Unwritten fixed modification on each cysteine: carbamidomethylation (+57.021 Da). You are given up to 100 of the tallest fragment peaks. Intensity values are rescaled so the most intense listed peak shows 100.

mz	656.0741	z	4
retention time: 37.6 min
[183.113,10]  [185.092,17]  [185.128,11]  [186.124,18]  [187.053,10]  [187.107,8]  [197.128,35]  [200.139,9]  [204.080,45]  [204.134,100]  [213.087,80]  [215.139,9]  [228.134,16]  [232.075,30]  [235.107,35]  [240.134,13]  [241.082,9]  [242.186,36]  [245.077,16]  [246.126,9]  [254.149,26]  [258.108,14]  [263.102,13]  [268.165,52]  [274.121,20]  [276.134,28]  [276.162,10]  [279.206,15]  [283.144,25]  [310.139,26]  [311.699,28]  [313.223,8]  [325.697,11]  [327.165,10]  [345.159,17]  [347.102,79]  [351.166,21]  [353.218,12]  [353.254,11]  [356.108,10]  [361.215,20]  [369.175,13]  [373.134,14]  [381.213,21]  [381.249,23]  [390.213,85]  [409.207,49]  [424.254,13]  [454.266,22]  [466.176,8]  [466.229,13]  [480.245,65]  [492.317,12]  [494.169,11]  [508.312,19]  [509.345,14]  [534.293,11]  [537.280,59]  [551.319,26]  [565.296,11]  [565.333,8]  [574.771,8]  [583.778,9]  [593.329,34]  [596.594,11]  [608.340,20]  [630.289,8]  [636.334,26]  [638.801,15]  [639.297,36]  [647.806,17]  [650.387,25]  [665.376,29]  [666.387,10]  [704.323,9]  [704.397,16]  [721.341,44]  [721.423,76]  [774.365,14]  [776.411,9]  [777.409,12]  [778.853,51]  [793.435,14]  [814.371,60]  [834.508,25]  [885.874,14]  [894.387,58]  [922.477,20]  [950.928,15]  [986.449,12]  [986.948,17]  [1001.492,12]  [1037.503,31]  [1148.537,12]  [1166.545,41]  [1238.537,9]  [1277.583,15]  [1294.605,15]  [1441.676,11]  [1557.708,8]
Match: LKPDPVALCADFQEDEQKFWGK
Estimated probability: 0.99
Formula: C119H177N29O36S
Monoisotopic mass: 2620.2632 Da
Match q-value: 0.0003
Precursor neutral mass: 2620.267 Da
Order not shown by the fragments: L1-K2, P3-D4, G21-K22
Peaks accounted for: 204.134 [y2 +GK] | 390.213 [y3 +W] | 537.280 [y4 +F] | 665.376 [y5 +K] | 793.435 [y6 +Q] | 922.477 [y7 +E] | 1037.503 [y8 +D] | 1166.545 [y9 +E] | 583.778 [y9²⁺] | 1294.605 [y10 +Q] | 647.806 [y10²⁺] | 1441.676 [y11 +F] | 721.341 [y11²⁺] | 778.853 [y12²⁺ +D] | 814.371 [y13²⁺ +A] | 894.387 [y14²⁺ +C] | 596.594 [y14³⁺] | 950.928 [y15²⁺ +L] | 986.449 [y16²⁺ +A] | 242.186 [b2 +LK] | 454.266 [b4 +PD] | 551.319 [b5 +P] | 276.162 [b5²⁺] | 650.387 [b6 +V] | 325.697 [b6²⁺] | 721.423 [b7 +A] | 361.215 [b7²⁺] | 834.508 [b8 +L] | 186.124 [y2-H2O] | 187.107 [y2-NH3] | 776.411 [y6-NH3] | 1148.537 [y9-H2O] | 574.771 [y9-H2O²⁺] | 1277.583 [y10-NH3] | 638.801 [y10-H2O²⁺] | 639.297 [y10-NH3²⁺] | 885.874 [y14-NH3²⁺] | 534.293 [b5-NH3] | 704.397 [b7-NH3] | 185.092 [PD-CO internal] | 185.128 [AL internal] | 197.128 [PV internal] | 204.080 [CA-CO internal] | 213.087 [PD internal] | 232.075 [CA internal] | 235.107 [DF-CO internal] | 245.077 [ED internal] | 246.126 [LC-CO internal] | 258.108 [QE internal] | 263.102 [DF internal] | 268.165 [PVA internal] | 274.121 [LC internal] | 276.134 [FQ internal] | 310.139 [PDP internal] | 345.159 [ALC internal] | 347.102 [CAD internal] | 373.134 [QED internal] | 381.249 [PVAL internal] | 409.207 [PDPV internal] | 480.245 [PDPVA internal] | 494.169 [CADF internal] | 593.329 [PDPVAL internal] | 986.948 [y16²⁺ M+1]

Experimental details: Protein digestion was performed with trypsin. Note that the data were acquired on Q Exactive with HCD fragmentation.